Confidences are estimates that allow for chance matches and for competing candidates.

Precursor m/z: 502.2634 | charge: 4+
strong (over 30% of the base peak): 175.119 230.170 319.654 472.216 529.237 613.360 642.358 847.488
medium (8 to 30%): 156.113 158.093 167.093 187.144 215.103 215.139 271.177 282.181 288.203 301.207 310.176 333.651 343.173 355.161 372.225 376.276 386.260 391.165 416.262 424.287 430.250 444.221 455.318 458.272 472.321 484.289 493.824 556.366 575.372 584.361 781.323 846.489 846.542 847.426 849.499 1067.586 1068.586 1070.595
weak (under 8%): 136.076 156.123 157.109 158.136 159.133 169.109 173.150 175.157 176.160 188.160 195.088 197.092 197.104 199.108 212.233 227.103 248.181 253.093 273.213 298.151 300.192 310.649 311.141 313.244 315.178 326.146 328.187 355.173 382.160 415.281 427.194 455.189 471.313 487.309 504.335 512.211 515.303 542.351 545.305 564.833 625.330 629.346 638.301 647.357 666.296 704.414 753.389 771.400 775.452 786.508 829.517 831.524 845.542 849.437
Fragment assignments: y1 at 175.12; y2 at 288.20; y3 at 416.26; y4 at 545.31; y5 at 642.36; y6 at 771.40; y7++ at 564.83; y8++ at 613.36; b3 at 343.17; b4 at 472.22; b5 at 529.24; b6 at 666.30; b6++ at 333.65; b7 at 781.32; b7++ at 391.17; y1-H2O at 157.11; y1-NH3 at 158.09; y2-NH3 at 271.18; y5-NH3 at 625.33; y6-H2O at 753.39; b2-NH3 at 197.10; b3-NH3 at 326.15; b4-NH3 at 455.19; b5-NH3 at 512.21; b7-H2O++ at 382.16; a3 at 315.18; a4 at 444.22; a6 at 638.30; int PEQ at 355.16; int PK(+229.16)E at 584.36; whole tag at 230.17
Best match: RGEEGHDPK(+229.16)EPEQLR [secure, 99%]
Modifications: a TMT 6/10/11-plex tag on K9
Formula: C81[13C]4H137N26[15N]O29
Calculated monoisotopic mass: 2005.0180 Da
Protein's organism: Mus musculus
Precursor neutral mass: 2005.024 Da
Order not shown by the fragments: R1-E3

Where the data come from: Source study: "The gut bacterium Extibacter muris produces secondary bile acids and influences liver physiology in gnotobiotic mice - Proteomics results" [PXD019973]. Source organism: Mus musculus. Experimental condition: material: liver. Digested with trypsin. Spectra were acquired on Q Exactive HF.